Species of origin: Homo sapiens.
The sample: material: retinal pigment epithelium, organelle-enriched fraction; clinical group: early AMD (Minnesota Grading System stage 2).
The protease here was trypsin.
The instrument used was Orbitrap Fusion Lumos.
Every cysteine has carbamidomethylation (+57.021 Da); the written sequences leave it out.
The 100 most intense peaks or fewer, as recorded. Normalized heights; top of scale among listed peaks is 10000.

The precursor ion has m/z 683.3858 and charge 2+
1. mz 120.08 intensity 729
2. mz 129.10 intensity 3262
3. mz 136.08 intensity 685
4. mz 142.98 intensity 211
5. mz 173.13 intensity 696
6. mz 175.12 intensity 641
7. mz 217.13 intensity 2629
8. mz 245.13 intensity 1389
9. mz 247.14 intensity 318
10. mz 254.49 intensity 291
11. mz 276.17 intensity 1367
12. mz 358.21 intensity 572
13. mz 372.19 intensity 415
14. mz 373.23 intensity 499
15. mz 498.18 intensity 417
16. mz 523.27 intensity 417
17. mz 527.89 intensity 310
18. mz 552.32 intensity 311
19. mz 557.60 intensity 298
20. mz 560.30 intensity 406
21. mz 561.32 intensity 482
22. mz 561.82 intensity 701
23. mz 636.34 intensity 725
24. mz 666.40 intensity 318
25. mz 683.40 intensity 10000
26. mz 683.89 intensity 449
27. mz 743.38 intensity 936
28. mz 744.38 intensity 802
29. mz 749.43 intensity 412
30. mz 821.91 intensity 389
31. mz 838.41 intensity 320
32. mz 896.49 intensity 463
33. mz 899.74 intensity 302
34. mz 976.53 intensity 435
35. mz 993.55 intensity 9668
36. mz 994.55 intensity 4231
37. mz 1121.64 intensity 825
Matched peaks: 175.12 y1+, 523.27 y4+, 636.34 y5+, 749.43 y6+, 896.49 y7+, 993.55 y8+, 1121.64 y9+, 561.32 y9++, 245.13 b2+, 373.23 b3+, 976.53 y8-NH3+, 552.32 y9-H2O++, 217.13 a2+, 276.17 internal FK, 358.21 internal PFI, 120.08 imm. F, 994.55 y8+ M+1
Best hit: PFKPFIIFSNR - near certain
Mods: none | Precursor error: -2.5 ppm | Bond coverage: 7 of 10 | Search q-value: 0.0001 | Organism: Homo sapiens